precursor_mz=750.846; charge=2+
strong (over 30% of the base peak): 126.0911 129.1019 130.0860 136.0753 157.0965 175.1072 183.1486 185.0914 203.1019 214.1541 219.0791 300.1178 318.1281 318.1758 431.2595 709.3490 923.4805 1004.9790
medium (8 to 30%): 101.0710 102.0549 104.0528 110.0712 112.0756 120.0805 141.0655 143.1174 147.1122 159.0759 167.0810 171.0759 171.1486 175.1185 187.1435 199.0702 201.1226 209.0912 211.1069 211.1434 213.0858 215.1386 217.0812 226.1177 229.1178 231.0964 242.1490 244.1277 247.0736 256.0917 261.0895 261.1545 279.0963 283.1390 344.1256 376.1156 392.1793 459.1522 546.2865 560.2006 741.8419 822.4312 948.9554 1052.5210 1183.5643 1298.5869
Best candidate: TTDMETIYDLGNK, almost certain
Molecular formula: C63H101N15O25S | Share of listed intensity explained: 66% | Bonds covered: 11 of 12 | Protein: RuvB-like helicase (Bma-ruvb-2, A0A1I9G102) | Position in protein: 194-206 | Taxon: Brugia malayi | Measured neutral mass: 1499.677 Da
Peak annotations: 102.0549: imm E, 104.0528: imm M, 129.1019: y1-H2O, 130.0860: y1-NH3, 136.0753: imm Y, 147.1122: y1, 175.1072: a2, 185.0914: b2-H2O, 187.1435: internal TI-CO, 199.0702: internal TD-H2O, 201.1226: internal DL-CO, 203.1019: b2, 213.0858: internal ET-H2O, 215.1386: internal TI, 217.0812: internal TD, 219.0791: internal DM-CO, 229.1178: internal DL, 231.0964: internal ET, 244.1277: y2-NH3, 247.0736: internal DM, 261.0895: internal ME, 261.1545: y2, 279.0963: internal YD, 300.1178: b3-H2O, 318.1281: b3, 318.1758: y3, 376.1156: internal DME, 392.1793: internal IYD, 431.2595: y4, 546.2865: y5, 560.2006: b5-H2O, 709.3490: y6, 741.8419: prec-H2O++, 822.4312: y7, 923.4805: y8, 1052.5210: y9, 1183.5643: y10, 1298.5869: y11

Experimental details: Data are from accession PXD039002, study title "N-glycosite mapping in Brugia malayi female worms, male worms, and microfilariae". organism=Brugia malayi. The study maps N-linked glycosylation sites across the proteome of the filarial parasite Brugia malayi at three host stages: adult female worms, adult male worms and microfilariae. Tryptic peptides were deglycosylated with PNGase F in 18O water, either without enrichment (total) or after Fbs1-GYR enrichment of N-glycopeptides. Each stage sample was a pooled lysate analysed in technical triplicate. Sample conditions: material: microfilariae; time: microfilariae; treatment: PNGase F deglycosylation in 18O water; extract: total tryptic peptides (no enrichment). The proteins had been digested by trypsin. Tandem mass spectra were obtained on Q Exactive by means of HCD fragmentation.